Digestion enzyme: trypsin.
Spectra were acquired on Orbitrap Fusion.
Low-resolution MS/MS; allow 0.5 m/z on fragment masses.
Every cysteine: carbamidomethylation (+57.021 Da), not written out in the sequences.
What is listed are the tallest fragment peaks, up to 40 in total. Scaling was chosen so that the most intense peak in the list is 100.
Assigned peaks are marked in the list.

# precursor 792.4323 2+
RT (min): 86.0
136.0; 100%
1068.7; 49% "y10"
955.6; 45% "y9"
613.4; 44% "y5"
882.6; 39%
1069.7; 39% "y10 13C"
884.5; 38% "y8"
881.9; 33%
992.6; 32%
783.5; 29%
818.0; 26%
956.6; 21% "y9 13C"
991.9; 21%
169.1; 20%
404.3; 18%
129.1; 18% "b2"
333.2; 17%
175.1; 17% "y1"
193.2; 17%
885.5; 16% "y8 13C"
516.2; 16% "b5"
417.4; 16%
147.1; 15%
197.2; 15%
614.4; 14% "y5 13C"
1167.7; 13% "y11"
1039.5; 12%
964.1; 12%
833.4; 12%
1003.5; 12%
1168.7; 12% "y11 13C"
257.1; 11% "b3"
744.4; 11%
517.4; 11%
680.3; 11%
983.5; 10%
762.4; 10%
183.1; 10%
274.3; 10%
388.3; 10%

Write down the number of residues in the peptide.
The peptide has 15 residues.

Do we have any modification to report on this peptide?
Negative.

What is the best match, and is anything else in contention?
1. AGQCVLATGIPILDR - confident

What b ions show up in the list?
b2, b3 and b5.

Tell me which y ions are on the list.
y1, y5, y8, y9, y10 and y11.

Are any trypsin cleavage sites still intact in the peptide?
No site was missed.